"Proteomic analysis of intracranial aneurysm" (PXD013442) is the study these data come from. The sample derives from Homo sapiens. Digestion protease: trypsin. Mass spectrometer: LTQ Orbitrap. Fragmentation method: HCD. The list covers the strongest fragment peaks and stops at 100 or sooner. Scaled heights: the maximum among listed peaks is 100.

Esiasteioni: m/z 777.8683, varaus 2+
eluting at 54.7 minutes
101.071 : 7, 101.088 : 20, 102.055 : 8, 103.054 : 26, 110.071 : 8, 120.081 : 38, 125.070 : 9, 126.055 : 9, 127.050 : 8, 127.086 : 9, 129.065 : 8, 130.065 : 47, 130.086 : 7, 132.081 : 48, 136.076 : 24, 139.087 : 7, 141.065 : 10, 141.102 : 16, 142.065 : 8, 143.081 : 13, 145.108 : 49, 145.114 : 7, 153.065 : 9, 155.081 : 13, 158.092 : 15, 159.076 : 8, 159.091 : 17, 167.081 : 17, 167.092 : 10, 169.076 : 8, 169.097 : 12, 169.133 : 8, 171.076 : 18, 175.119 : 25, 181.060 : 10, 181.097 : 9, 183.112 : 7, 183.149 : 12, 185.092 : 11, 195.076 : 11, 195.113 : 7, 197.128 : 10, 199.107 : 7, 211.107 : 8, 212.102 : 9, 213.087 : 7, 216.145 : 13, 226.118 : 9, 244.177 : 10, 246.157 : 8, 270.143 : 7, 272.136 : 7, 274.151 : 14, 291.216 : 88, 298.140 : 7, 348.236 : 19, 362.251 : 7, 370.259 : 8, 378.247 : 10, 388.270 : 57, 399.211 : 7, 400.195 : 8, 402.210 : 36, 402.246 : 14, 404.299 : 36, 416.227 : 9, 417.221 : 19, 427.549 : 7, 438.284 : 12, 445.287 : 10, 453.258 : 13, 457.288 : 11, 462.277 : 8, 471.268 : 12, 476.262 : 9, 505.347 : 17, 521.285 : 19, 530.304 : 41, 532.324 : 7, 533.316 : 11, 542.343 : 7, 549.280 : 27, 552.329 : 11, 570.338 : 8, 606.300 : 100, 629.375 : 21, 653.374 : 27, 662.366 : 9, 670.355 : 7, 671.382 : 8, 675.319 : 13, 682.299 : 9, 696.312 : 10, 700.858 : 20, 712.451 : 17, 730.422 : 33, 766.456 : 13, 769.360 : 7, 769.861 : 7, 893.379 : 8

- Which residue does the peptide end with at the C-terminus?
  R, that is, arginine.

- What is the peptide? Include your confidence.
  {"[iTRAQ4plex]-EQFLDGDGWTSR": "99%"}

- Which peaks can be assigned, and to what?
  606.30: y5 | 145.11: whole tag | 120.08: imm F | 402.21: b2 | 549.28: b3 | 175.12: y1 | 521.29: a3 | 159.09: imm W | 158.09: y1-NH3 | 274.15: b1 | 662.37: b4 | 246.16: a1 | 893.38: y8 | 102.06: imm E | 769.86: parent-NH3(2+) iso1 | 101.07: imm Q | 769.36: parent-NH3(2+)

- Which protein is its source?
  Calreticulin (CALR, P27797), residues 25 to 36.